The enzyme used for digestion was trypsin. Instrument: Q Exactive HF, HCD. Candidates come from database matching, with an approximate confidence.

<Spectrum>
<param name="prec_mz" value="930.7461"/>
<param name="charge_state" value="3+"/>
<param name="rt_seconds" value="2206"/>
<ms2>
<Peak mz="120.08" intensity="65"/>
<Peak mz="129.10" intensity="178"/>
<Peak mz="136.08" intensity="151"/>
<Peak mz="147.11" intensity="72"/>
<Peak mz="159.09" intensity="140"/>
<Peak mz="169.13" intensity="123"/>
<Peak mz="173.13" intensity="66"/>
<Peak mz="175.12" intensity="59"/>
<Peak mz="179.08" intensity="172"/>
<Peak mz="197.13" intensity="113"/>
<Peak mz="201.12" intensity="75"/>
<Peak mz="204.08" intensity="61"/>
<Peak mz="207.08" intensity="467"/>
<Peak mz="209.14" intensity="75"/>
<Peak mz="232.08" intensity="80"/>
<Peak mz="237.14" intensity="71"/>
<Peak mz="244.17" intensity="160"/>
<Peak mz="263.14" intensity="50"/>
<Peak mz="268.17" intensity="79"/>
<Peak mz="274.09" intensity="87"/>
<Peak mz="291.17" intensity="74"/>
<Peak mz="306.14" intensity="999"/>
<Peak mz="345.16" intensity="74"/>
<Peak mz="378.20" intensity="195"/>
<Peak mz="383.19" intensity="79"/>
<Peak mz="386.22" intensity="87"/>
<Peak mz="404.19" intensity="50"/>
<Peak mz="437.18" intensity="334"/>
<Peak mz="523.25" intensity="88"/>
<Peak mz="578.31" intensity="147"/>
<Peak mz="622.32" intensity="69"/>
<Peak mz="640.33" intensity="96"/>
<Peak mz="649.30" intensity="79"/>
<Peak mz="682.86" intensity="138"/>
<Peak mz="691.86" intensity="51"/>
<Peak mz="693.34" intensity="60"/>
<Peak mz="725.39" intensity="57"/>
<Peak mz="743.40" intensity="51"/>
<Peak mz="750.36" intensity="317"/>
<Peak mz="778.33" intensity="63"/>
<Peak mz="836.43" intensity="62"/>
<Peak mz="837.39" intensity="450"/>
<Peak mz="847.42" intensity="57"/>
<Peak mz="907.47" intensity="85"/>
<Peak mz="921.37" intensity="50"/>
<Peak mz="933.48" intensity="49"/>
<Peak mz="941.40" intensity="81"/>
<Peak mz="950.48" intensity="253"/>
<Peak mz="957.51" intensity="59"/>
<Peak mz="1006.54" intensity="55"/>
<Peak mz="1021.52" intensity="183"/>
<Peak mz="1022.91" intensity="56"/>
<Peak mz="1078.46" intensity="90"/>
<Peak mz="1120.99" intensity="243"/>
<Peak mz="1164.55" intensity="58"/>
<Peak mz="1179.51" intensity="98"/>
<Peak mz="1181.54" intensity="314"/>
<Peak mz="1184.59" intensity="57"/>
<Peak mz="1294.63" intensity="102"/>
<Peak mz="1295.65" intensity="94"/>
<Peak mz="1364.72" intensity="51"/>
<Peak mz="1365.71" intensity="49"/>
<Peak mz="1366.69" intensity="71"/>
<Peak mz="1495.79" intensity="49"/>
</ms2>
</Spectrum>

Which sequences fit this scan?
[Carbamyl]-YVMLPVADQYDC[Carbamidomethyl]ITHYEGSTC[Carbamidomethyl]PK, probable

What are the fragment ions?
y1 = 147.11, y2 = 244.17, y3 = 404.19, y6 = 649.30, y7 = 778.33, y8 = 941.40, y9 = 1078.46, y10 = 1179.51, y17 2+ = 1022.91, y19 2+ = 1120.99, b1 = 207.08, b2 = 306.14, b3 = 437.18, y1-H2O = 129.10, y15-NH3 2+ = 921.37, a1 = 179.08, internal-PVA = 268.17, internal-PVAD = 383.19, Y immonium = 136.08

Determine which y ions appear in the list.
y1, y2, y3, y6, y7, y8, y9, y10, y17 and y19.

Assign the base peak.
The signal at m/z 306.14 corresponds to b2, namely the first 2 residues (YV), charge 1+.

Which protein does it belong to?
Haptoglobin-related protein (HPR, P00739), residues 240 to 262.

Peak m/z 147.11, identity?
The ion observed at m/z 147.11 is y1. It represents the last residue (K), charge 1+.